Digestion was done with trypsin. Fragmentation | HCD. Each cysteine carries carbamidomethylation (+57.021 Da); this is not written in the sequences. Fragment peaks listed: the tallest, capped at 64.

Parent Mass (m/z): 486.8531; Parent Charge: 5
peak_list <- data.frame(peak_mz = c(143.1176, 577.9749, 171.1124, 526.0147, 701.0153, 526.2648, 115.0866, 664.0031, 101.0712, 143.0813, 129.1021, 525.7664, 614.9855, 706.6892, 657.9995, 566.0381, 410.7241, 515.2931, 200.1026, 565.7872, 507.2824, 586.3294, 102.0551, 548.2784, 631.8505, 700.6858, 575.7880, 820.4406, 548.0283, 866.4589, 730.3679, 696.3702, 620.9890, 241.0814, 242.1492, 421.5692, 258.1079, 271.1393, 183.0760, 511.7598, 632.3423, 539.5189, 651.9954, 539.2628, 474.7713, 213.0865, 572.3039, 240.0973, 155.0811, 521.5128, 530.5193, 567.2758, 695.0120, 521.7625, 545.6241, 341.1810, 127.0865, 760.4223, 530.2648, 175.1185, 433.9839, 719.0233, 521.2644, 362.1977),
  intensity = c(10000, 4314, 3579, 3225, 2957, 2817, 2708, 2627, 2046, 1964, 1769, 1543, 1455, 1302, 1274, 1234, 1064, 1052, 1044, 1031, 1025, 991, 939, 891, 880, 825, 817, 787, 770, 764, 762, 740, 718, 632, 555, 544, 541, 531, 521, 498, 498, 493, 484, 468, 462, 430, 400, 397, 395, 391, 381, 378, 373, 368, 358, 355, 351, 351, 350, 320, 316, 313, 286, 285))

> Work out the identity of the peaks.
101.0712 (imm(Q)) | 102.0551 (imm(E)) | 115.0866 (int(AA-28)) | 143.0813 (int(AA)) | 143.1176 (a2) | 171.1124 (b2) | 175.1185 (y1) | 200.1026 (int(AQ)) | 213.0865 (int(PD)) | 240.0973 (int(QE-18)) | 242.1492 (b3) | 258.1079 (int(QE)) | 271.1393 (int(AAQ)) | 341.1810 (int(PDK)) | 362.1977 (y7(2+)) | 410.7241 (y8(2+)) | 421.5692 (y12(3+)) | 474.7713 (y9(2+)) | 507.2824 (y14(3+)) | 515.2931 (y5) | 545.6241 (y15(3+)) | 577.9749 (y16(3+)) | 586.3294 (y6) | 620.9890 (y17(3+)) | 631.8505 (y12(2+)) | 664.0031 (y18(3+)) | 696.3702 (y13(2+)) | 706.6892 (y19(3+)) | 730.3679 (y20(3+)) | 760.4223 (y14(2+)) | 820.4406 (y8) | 866.4589 (y16(2+))

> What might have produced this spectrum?
* AVAAQEEPDKEGKEKPHAGVSPR - 0.99